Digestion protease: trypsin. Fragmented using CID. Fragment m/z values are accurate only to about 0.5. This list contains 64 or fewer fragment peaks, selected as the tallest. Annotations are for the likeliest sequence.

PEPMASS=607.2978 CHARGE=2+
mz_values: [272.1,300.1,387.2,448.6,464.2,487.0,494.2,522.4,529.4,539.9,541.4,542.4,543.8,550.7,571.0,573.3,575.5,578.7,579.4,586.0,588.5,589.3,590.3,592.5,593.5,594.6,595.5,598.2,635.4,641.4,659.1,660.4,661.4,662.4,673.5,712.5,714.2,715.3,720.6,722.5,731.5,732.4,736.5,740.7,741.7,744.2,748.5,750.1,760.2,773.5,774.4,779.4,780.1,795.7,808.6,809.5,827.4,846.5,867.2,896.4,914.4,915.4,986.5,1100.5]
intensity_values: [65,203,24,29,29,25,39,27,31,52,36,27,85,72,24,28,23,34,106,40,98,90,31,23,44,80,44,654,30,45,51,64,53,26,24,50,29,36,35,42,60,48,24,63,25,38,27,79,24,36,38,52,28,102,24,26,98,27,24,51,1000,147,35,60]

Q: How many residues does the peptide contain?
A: 10 amino acid residues.

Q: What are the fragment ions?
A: 914.4 y8+, 598.2 precursor-H2O++, 300.1 b2+, 915.4 y8+ 13C, 827.4 y7+, 272.1 a2+, 1100.5 y9+, 896.4 y8-H2O+, 641.4 y5+, 494.2 y4+, 573.3 b5+, 387.2 b3+

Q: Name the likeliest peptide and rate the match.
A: IWSDAFFAEK
Estimated confidence: near certain, 99%